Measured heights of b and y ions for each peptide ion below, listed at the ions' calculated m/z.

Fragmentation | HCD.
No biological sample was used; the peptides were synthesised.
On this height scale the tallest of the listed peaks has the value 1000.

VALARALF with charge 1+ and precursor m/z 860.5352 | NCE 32
695.46: I = 630 [b7]
582.37: I = 290 [b6]
511.34: I = 1000 [b5]
506.31: I = 140 [y4]
355.23: I = 250 [b4]
284.20: I = 440 [b3]
171.11: I = 190 [b2]

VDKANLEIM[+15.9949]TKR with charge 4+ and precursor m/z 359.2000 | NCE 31
906.51: I = 162 [y7]
793.42: I = 515 [y6]
664.38: I = 603 [y5]
566.29: I = 118 [b10++]
551.30: I = 853 [y4]
546.30: I = 603 [y9++]
528.28: I = 88 [b5]
510.78: I = 279 [y8++]
453.76: I = 353 [y7++]
445.57: I = 368 [y11+++]
414.23: I = 162 [b4]
407.23: I = 441 [y10+++]
404.26: I = 1000 [y3]
397.22: I = 265 [y6++]
332.69: I = 618 [y5++]
303.21: I = 250 [y2]
276.15: I = 338 [y4++]
215.10: I = 59 [b2]
202.63: I = 74 [y3++]
175.12: I = 809 [y1]

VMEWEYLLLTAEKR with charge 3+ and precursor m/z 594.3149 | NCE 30
1421.78: I = 20 [y11]
1235.70: I = 190 [y10]
1106.66: I = 340 [y9]
951.43: I = 40 [b7]
943.59: I = 400 [y8]
841.43: I = 530 [y13++]
838.34: I = 50 [b6]
830.51: I = 840 [y7]
775.91: I = 1000 [y12++]
717.43: I = 910 [y6]
711.39: I = 720 [y11++]
675.28: I = 30 [b5]
618.35: I = 350 [y10++]
604.34: I = 890 [y5]
553.83: I = 320 [y9++]
546.24: I = 30 [b4]
503.29: I = 310 [y4]
472.30: I = 120 [y8++]
432.26: I = 120 [y3]
415.76: I = 110 [y7++]
360.16: I = 160 [b3]
359.22: I = 90 [y6++]
303.21: I = 310 [y2]
302.67: I = 60 [y5++]
252.15: I = 20 [y4++]
231.12: I = 670 [b2]
175.12: I = 160 [y1]

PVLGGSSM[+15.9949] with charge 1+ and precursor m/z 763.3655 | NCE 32
666.31: I = 50 [y7]
598.32: I = 140 [b7]
567.24: I = 830 [y6]
511.29: I = 290 [b6]
454.16: I = 620 [y5]
424.26: I = 170 [b5]
397.14: I = 170 [y4]
367.23: I = 200 [b4]
340.12: I = 190 [y3]
310.21: I = 440 [b3]
253.09: I = 580 [y2]
197.13: I = 1000 [b2]
166.05: I = 450 [y1]